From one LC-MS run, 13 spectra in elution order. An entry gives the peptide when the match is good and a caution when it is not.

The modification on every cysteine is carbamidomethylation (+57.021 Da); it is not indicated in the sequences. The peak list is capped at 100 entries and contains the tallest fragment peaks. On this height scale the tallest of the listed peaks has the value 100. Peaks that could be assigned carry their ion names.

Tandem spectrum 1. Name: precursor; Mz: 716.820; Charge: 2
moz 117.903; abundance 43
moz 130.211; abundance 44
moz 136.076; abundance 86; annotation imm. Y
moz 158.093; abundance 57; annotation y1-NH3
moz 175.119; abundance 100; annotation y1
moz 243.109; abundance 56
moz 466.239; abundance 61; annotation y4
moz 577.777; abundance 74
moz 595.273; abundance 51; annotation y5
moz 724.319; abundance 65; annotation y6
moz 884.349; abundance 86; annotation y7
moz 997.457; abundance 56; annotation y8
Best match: YDRICEEAYGR at M+1
Assignment confidence: very high, 99%
Calculated monoisotopic mass: 1430.6249 Da | Explained intensity: 72%

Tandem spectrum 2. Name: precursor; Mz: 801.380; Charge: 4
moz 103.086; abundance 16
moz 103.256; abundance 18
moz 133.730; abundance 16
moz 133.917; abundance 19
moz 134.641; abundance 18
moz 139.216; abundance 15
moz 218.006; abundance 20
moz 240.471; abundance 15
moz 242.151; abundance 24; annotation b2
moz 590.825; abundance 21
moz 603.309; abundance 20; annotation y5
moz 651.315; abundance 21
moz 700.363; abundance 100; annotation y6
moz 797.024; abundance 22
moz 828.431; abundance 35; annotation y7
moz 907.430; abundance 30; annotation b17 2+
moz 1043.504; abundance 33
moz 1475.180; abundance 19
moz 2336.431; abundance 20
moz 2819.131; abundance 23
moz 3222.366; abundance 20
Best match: IQLGKDNQHQGSYSEGAQM(+15.99)N(+0.98)GIQPEEIGR at M+1
Assignment confidence: low, 40%
Also possible: IQLGKDNQHQGSYSEGAQM(+15.99)NGIQPEEIGR at M+2 - very low, 15%

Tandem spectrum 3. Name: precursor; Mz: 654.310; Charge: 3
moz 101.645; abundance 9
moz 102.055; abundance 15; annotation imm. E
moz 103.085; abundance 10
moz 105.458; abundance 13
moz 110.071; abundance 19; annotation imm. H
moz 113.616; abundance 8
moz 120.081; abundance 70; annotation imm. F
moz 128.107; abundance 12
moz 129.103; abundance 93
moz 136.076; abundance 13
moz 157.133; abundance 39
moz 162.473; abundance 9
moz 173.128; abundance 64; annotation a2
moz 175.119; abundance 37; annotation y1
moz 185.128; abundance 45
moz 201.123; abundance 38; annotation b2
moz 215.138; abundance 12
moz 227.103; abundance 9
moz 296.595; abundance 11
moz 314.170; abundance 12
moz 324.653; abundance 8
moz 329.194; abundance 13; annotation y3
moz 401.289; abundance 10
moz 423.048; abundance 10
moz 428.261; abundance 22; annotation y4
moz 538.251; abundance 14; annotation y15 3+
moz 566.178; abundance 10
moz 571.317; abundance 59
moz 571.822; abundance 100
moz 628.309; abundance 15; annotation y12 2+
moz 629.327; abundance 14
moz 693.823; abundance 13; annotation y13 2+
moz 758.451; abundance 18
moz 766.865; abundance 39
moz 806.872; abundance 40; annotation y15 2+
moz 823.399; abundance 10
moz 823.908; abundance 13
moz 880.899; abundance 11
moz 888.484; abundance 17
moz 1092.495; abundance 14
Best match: SIFPEMHSDSASKDVPGR at M+1
Assignment confidence: high, 90%
Calculated monoisotopic mass: 1958.9156 Da | Explained intensity: 36%

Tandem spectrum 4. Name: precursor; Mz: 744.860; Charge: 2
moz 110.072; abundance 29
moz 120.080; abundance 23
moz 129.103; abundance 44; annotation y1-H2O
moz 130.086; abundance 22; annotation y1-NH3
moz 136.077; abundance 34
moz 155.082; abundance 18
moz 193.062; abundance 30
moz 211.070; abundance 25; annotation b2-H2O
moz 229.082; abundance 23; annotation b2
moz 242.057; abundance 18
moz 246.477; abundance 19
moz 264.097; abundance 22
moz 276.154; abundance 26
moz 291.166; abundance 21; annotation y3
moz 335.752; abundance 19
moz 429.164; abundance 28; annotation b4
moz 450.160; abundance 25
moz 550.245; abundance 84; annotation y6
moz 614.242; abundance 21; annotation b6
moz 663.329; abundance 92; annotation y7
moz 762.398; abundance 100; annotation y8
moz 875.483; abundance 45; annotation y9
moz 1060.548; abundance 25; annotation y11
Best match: (+42.01)-EGAEGQIVLSGDSGK
Assignment confidence: high, 90%
Calculated monoisotopic mass: 1487.7104 Da | Explained intensity: 67%

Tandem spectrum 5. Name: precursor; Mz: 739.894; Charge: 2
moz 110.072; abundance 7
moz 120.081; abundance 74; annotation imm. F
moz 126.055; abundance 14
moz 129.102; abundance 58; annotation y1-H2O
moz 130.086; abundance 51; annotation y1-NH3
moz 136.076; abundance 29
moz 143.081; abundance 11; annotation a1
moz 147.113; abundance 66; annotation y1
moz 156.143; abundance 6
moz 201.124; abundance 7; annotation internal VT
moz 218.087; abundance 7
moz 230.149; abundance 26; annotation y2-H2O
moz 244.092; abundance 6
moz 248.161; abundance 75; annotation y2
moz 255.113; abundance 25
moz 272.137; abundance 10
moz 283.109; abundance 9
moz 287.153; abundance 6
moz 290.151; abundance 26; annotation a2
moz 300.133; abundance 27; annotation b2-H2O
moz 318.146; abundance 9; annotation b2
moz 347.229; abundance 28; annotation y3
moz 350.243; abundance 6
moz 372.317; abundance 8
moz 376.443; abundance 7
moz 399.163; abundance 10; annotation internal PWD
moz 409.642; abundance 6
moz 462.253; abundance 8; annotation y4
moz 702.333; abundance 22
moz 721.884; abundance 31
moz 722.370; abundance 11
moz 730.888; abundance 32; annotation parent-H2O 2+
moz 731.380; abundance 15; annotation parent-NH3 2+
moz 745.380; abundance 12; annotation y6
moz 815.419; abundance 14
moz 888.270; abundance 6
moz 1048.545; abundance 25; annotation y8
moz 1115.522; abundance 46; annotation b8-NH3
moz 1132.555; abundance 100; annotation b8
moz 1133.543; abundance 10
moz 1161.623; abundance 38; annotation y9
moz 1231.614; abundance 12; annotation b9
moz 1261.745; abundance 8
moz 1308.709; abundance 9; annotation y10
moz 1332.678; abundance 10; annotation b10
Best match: (+42.01)-QFLFRPWDVTK
Assignment confidence: moderate, 70%

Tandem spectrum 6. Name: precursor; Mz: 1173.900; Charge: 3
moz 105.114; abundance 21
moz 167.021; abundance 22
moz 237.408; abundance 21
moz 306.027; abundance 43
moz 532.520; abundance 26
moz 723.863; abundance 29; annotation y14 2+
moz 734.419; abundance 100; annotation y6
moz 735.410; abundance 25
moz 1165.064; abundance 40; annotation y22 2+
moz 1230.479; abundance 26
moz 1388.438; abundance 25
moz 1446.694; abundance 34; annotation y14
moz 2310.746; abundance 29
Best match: STPVSQLGSADFPEAPDPFQ(+0.98)PLGADSGDPFQSKK at M+1
Assignment confidence: very low, 30%
Also possible: STPVSQLGSADFPEAPDPFQPLGADSGDPFQSKK at M+2 - very low, 25%

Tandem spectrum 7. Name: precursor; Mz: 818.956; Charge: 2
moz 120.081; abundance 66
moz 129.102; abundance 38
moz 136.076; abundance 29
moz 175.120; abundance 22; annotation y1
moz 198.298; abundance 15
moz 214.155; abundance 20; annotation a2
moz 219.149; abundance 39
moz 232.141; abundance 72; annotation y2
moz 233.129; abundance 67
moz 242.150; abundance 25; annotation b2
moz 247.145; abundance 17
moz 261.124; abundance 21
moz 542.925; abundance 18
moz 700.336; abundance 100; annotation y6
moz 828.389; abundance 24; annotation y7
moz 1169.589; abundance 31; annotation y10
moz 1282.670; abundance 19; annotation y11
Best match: QLLLDILQPQQN(+0.98)GR
Assignment confidence: very high, 98%
Calculated monoisotopic mass: 1635.8944 Da | Explained intensity: 50%

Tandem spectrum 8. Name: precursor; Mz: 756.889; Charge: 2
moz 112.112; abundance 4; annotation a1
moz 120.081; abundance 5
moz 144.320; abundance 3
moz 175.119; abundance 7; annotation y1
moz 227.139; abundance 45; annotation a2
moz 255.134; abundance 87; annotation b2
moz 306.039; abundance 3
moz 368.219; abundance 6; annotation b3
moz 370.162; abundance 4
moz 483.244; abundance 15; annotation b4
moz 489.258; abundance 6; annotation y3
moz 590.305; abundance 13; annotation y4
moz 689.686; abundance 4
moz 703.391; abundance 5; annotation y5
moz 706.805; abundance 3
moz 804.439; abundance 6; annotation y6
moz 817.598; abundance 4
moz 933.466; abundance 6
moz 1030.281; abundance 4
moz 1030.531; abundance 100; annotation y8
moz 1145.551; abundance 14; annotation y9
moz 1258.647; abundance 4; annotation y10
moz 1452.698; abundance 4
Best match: (+26.02)-LDIDPETITWQR
Assignment confidence: high, 85%
Calculated monoisotopic mass: 1511.7620 Da | Explained intensity: 89%

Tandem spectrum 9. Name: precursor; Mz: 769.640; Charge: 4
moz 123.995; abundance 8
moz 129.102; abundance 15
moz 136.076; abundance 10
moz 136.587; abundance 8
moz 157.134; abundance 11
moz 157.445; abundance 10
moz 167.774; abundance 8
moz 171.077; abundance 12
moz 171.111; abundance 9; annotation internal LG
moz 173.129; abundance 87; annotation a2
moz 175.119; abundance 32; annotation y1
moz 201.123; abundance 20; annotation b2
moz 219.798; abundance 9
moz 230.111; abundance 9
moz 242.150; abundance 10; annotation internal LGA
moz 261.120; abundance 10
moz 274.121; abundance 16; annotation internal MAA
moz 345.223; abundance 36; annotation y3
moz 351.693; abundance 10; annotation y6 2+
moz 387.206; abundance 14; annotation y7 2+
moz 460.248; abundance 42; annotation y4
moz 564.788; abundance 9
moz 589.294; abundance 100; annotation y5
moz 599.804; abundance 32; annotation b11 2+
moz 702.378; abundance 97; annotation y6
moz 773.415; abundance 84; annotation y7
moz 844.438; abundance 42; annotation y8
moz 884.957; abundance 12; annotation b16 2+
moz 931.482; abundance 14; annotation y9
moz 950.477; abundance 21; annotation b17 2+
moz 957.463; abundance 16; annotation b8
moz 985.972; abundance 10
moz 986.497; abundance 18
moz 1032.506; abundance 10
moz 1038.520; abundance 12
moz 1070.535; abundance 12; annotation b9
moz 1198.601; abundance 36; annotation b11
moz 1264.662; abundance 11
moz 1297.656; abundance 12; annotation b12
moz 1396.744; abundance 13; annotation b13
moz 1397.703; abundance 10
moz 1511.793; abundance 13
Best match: SLDVRQEELGAVVDKEMAATSAAIEDAVR at M+2
Assignment confidence: very high, 99%
Calculated monoisotopic mass: 3072.5397 Da | Explained intensity: 79%

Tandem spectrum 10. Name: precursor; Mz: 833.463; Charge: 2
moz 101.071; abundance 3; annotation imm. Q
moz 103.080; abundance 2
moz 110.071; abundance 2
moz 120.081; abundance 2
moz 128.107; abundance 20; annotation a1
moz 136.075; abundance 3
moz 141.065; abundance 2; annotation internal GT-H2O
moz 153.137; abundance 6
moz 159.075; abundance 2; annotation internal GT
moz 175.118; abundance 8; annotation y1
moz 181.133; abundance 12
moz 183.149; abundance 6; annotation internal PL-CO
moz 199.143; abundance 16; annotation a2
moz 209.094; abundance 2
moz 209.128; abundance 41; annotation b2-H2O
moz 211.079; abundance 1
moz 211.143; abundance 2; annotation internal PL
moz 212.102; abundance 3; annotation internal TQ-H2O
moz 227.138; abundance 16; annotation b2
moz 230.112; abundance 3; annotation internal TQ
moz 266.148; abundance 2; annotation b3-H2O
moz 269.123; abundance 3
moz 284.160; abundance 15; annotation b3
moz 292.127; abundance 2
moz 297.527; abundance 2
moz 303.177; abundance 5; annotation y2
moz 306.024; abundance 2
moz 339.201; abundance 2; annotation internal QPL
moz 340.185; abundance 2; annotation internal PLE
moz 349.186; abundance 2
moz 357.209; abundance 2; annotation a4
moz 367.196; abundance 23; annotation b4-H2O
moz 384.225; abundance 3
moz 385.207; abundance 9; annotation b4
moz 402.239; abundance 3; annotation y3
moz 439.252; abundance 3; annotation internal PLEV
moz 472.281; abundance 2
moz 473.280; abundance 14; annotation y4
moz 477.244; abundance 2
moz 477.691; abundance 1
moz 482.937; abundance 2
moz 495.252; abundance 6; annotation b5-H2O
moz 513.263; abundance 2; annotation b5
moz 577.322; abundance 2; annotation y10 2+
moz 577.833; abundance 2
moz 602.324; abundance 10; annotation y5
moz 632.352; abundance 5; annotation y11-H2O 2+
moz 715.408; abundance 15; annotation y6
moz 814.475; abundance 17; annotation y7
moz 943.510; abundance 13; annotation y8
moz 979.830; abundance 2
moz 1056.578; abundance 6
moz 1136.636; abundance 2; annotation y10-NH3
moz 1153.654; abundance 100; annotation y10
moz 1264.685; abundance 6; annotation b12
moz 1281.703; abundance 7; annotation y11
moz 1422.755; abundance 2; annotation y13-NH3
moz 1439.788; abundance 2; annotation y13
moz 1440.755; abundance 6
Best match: (+42.01)-LAGTQPLEVLEAVQR
Assignment confidence: high, 85%
Calculated monoisotopic mass: 1664.9097 Da | Explained intensity: 86%

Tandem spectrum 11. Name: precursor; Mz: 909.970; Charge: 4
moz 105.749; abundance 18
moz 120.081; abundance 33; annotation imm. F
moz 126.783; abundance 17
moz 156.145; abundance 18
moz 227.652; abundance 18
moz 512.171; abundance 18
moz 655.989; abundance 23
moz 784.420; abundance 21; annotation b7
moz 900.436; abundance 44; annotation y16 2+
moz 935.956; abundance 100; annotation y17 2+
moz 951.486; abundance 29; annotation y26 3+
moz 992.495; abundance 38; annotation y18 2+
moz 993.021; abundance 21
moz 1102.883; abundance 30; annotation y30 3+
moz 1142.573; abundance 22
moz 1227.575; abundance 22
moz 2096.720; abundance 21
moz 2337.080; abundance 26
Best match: SLEPPLFPPDLFGELLASSELEATAERVEHVSR at M+1
Assignment confidence: low, 60%

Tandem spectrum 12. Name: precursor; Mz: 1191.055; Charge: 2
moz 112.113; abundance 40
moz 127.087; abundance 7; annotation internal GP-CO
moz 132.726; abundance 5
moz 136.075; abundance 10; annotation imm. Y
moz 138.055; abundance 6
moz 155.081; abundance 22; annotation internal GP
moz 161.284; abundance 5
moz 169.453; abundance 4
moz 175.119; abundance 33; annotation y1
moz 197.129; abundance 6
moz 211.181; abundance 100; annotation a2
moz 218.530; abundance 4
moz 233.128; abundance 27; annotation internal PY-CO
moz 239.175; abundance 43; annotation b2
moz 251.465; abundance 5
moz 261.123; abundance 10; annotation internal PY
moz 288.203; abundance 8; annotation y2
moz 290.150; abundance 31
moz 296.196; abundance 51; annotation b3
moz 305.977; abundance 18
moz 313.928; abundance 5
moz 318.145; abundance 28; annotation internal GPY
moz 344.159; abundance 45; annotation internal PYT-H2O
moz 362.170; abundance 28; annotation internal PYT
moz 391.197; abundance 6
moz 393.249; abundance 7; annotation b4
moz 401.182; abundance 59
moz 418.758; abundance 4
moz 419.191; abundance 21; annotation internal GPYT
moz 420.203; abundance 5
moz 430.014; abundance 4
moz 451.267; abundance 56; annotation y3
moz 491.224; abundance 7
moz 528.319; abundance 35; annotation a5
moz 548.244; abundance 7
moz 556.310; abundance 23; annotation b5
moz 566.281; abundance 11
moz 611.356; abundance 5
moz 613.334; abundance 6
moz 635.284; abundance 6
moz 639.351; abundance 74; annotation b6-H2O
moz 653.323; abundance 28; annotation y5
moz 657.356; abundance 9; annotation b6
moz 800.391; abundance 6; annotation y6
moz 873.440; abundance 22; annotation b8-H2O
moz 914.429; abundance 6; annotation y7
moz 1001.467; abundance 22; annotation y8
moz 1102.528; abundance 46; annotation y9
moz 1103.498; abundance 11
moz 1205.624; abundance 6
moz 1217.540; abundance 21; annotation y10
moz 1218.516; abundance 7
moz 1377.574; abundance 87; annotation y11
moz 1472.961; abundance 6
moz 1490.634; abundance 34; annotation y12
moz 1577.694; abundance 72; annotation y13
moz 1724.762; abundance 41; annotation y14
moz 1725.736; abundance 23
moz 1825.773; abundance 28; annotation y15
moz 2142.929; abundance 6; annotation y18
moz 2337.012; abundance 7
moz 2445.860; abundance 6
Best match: (+26.02)-VLGPYTFSICDTSNFSDYIR
Assignment confidence: high, 90%
Calculated monoisotopic mass: 2380.1045 Da | Explained intensity: 77%

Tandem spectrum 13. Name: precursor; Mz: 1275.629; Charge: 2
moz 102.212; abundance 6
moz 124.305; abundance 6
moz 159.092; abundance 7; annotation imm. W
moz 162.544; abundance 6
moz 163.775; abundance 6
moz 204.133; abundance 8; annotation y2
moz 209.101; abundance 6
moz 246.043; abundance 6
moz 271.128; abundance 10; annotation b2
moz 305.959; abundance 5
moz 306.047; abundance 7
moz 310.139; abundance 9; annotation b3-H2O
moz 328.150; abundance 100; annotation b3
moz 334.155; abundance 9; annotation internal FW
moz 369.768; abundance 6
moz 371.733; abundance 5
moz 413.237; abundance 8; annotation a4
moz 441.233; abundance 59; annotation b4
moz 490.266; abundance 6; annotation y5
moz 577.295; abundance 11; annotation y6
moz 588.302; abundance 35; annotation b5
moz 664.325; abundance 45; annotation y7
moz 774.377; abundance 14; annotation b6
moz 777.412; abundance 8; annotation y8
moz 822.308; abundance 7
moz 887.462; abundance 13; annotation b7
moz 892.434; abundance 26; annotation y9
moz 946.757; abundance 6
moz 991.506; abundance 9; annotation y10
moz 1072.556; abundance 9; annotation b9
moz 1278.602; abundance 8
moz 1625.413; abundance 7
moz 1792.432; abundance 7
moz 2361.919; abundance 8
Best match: (+42.01)-DLGIFWLNAAETWVDISSNTAGK
Assignment confidence: high, 90%
Calculated monoisotopic mass: 2549.2438 Da | Explained intensity: 79%

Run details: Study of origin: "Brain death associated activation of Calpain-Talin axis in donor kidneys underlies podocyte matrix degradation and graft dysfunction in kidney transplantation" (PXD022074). Organism(s): Homo sapiens. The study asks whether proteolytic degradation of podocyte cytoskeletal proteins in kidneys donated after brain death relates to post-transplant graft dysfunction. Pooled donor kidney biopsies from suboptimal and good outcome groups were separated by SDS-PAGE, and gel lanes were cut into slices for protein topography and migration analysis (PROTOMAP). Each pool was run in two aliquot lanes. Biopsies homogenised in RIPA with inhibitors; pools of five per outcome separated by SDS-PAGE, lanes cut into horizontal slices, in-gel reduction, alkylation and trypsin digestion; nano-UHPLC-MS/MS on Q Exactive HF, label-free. Recorded for this sample: run type: fraction series; material: kidney cortex biopsy, pooled; fraction: gel slice 07. Digestion of the proteins employed trypsin. Acquisition instrument: Q Exactive HF.